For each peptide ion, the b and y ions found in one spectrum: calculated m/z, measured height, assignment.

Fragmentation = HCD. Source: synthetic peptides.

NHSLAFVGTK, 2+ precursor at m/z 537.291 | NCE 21
147.113 6 y1
248.160 3 y2
252.109 98 b2
305.182 11 y3
339.141 15 b3
404.250 3 y4
452.225 6 b4
480.269 38 y9^2+
523.262 5 b5
551.319 7 y5
622.356 14 y6
670.331 4 b6
735.440 20 y7
769.399 6 b7
822.472 100 y8
826.421 2 b8
927.468 4 b9

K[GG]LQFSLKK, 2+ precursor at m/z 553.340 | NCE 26
147.113 52 y1
275.208 32 y2
356.229 38 b2
388.292 9 y3
475.324 28 y4
484.288 39 b3
622.392 54 y5
631.356 20 b4
718.388 12 b5
750.451 100 y6
831.472 47 b6
863.535 29 y7
959.567 29 b7

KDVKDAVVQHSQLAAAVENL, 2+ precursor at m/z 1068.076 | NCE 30
132.102 3 y1
244.129 13 b2
246.145 20 y2
343.198 20 b3
375.187 12 y3
471.293 16 b4
474.256 7 y4
545.293 5 y5
560.809 3 b10^2+
586.320 13 b5
604.325 5 b11^2+
616.330 6 y6
657.357 10 b6
668.354 19 b12^2+
687.367 5 y7
724.896 18 b13^2+
756.425 32 b7
760.415 44 b14^2+
795.934 63 b15^2+
800.451 4 y8
831.452 100 b16^2+
855.493 31 b8
880.986 69 b17^2+
945.508 44 b18^2+
946.515 17 y18^2+
983.552 17 b9
1002.529 20 b19^2+
1004.029 12 y19^2+
1015.542 3 y10
1120.611 17 b10
1152.601 8 y11
1207.643 7 b11
1280.659 3 y12
1335.702 7 b12
1379.728 5 y13
1448.786 6 b13
1519.823 6 b14
1590.860 2 b15

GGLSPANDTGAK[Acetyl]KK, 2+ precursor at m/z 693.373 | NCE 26
147.113 3 y1
228.134 13 b3
275.208 3 y2
315.166 21 b4
445.313 2 y3
452.248 2 y8^2+
483.256 2 b6
487.767 2 y9^2+
536.293 100 y10^2+
573.372 4 y5
579.809 48 y11^2+
636.351 5 y12^2+
664.862 3 y13^2+
674.420 15 y6
712.326 6 b8
789.446 6 y7
903.489 10 y8
941.432 1 b11
974.527 8 y9
1071.579 60 y10
1111.538 2 b12
1158.611 7 y11
1239.633 1 b13

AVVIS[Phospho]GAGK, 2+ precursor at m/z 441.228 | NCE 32
147.113 33 y1
171.113 100 b2
204.134 25 y2
270.181 15 b3
275.171 8 y3
332.193 24 y4
356.175 9 y7^2+
499.191 33 y5
612.275 10 y6
711.344 38 y7